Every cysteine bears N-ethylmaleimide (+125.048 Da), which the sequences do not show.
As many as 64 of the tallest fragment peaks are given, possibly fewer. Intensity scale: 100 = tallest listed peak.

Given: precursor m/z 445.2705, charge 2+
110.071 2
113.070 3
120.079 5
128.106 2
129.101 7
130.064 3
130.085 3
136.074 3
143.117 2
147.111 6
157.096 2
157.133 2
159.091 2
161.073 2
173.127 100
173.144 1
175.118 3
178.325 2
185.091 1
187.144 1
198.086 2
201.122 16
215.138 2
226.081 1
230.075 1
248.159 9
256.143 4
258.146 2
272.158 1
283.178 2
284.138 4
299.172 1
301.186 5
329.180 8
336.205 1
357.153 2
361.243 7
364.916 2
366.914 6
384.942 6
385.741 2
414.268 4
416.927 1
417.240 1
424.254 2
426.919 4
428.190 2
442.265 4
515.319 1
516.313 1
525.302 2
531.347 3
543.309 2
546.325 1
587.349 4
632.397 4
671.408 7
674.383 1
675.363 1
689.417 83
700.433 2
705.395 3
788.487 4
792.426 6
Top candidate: TVGTGIITK
Certainty: confident, 99%
Mods: none; Error: -1.8 ppm; Share of listed intensity explained: 71%; Observed mass: 888.526 Da
What each peak is:
- y1-H2O+, 129.101
- y1-NH3+, 130.085
- y1+, 147.111
- int VG, 157.096
- a2+, 173.127
- int IT-CO, 187.144
- b2+, 201.122
- int IT, 215.138
- y2+, 248.159
- b3+, 258.146
- int TGI, 272.158
- int GTGI, 329.180
- y7-H2O++, 336.205
- y3+, 361.243
- y8-H2O++, 385.741
- y5+, 531.347
- y6+, 632.397
- y7-H2O+, 671.408
- y7+, 689.417
- y8+, 788.487

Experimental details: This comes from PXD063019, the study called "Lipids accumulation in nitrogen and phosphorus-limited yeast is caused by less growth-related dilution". Species in the dataset: Yarrowia lipolytica and Rhodotorula toruloides. Proteins were proteolysed with trypsin. Fragmented by HCD.